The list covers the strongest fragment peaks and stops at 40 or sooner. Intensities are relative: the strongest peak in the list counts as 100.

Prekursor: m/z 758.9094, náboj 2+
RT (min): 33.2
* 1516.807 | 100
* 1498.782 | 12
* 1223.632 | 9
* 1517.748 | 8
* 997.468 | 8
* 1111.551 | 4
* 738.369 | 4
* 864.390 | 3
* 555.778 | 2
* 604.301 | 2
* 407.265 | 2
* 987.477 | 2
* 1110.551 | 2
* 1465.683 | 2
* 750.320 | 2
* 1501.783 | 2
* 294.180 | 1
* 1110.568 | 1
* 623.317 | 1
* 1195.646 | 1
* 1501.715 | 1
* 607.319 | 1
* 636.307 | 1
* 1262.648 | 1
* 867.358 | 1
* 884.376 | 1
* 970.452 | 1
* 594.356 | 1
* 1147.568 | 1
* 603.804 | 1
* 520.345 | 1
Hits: {"QSDRPGENILLFK": "85%"}
Modifications: none
Theoretical neutral mass: 1515.8045 Da
Mass error: -0.2 ppm
Explained intensity: 71%
Bond coverage: 4 of 12
Protein match: Lactaldehyde dehydrogenase (aldA, P25553)
Observed mass: 1515.804 Da
Peptide ends: one end was not made by the enzyme
Annotated peaks: y2 294.180, y3 407.265, y4 520.345, b10(2+) 555.778, b11-NH3(2+) 603.804, b8-NH3 867.358, b8 884.376, b9 997.468, b10 1110.551, b11 1223.632, precursor 1516.807

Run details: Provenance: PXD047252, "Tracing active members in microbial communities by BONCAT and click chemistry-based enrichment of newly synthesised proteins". The study's record names Saccharomyces cerevisiae and Escherichia coli str. K-12 substr. W3110. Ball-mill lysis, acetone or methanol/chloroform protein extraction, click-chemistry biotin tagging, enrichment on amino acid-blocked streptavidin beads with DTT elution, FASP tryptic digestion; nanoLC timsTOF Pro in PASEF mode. Conditions of this sample: extract: newly synthesised protein eluate (amino acid-blocked streptavidin beads). The proteins were cleaved with trypsin. The instrument used was Bruker Daltonics timsTOF series.